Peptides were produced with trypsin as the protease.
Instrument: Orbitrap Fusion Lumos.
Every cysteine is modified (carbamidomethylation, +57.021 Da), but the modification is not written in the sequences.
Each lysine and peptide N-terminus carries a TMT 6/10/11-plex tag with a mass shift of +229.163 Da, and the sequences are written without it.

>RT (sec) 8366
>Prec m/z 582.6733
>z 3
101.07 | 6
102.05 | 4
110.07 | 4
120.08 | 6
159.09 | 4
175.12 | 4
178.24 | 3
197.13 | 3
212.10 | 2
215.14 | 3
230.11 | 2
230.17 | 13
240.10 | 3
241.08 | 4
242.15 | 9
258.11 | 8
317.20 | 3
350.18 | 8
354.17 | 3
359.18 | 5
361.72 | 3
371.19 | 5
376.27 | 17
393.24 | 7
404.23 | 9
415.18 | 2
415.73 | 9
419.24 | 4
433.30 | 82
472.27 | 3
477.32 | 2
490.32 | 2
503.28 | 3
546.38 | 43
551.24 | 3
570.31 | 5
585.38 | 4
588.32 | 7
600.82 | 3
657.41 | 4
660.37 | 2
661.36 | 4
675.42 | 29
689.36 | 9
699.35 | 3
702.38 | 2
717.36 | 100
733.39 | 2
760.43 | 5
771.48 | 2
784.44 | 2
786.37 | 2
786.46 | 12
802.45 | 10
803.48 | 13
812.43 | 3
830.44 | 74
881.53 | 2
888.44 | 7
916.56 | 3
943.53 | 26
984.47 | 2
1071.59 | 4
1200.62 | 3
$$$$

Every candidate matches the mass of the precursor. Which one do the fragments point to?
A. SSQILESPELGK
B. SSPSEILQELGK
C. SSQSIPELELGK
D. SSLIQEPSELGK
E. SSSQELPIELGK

Answer: B
Matched b and y ions: 8 for A, 14 for B, 8 for C, 8 for D and 8 for E.

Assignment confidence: 0.99
Peak assignments: Imm-Q at 101.07; Imm-E at 102.05; int(QE-CO) at 230.11; tag ion at 230.17; int(QE-H2O) at 240.10; int(LQ) at 242.15; int(QE) at 258.11; b1+ at 317.20; int(LQE) at 371.19; y1+ at 376.27; y5-H2O++ at 393.24; b2+ at 404.23; y2+ at 433.30; y3+ at 546.38; b4-H2O+ at 570.31; b4+ at 588.32; y4-H2O+ at 657.41; y4+ at 675.42; a5+ at 689.36; b5-H2O+ at 699.35; b5+ at 717.36; y5-NH3+ at 786.46; a6+ at 802.45; y5+ at 803.48; b6-H2O+ at 812.43; b6+ at 830.44; y6+ at 916.56; b7+ at 943.53; b8+ at 1071.59; b9+ at 1200.62